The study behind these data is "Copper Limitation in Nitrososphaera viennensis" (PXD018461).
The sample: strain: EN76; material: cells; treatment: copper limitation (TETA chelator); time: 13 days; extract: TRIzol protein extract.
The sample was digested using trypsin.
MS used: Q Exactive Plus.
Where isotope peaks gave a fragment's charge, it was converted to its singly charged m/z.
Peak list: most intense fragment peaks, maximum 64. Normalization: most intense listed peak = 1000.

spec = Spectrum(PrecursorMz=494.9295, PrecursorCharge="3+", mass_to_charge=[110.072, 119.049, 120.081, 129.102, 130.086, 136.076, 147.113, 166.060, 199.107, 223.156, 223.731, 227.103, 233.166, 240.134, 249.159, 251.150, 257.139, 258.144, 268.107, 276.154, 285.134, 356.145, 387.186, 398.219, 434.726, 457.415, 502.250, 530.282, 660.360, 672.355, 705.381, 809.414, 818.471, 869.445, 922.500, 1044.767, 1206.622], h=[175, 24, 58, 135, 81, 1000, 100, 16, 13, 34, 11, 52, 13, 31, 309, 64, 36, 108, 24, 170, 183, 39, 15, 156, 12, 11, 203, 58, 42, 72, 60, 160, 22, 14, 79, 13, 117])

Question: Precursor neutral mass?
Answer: Neutral mass = 3 × (m/z − 1.00728) = 1481.767 Da.

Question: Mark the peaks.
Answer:
| m/z | ion |
|---|---|
| 136.08 | imm(Y) |
| 249.16 | a2 |
| 502.25 | y4 |
| 285.13 | FH internal |
| 110.07 | imm(H) |
| 276.15 | y2 |
| 809.41 | y7 |
| 398.22 | LFH internal |
| 129.10 | y1-H2O |
| 1206.62 | y10 |
| 258.14 | y2-H2O |
| 147.11 | y1 |
| 130.09 | y1-NH3 |
| 922.50 | y8 |
| 672.36 | y6 |
| 251.15 | HL internal |
| 530.28 | y9++ |
| 120.08 | imm(F) |
| 227.10 | PE internal |
| 660.36 | y11++ |
| 356.15 | PEE internal |
| 257.14 | FH-CO internal |
| 223.16 | HL-CO internal |
| 387.19 | y3-H2O |
| 199.11 | PE-CO internal |
| 434.73 | b7++ |

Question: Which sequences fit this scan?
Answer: YLFHLHGLPEEK (very strong, 99%)